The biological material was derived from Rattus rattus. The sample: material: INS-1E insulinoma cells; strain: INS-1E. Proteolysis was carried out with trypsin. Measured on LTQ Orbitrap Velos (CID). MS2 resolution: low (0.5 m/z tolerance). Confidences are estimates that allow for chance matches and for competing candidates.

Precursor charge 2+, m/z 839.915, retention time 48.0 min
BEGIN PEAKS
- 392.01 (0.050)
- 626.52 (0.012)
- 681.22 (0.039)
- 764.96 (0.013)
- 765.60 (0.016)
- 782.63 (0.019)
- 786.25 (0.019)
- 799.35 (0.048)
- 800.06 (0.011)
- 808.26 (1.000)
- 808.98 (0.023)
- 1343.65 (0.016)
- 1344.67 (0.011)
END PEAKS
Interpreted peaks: 626.52 y5, 681.22 y11 2+
Likeliest peptide: (ac)-M(ox)ETFTNDRLQLPR (confidence 0.90)
Modified residues: acetylation on the N-terminus and oxidation on M1 | Elemental formula: C71H115N21O24S | Calculated monoisotopic mass: 1677.8145 Da | Backbone bonds with an ion: 2 of 12 | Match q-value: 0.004 | Order not shown by the fragments: M1-E2, T3-R8, L9-R13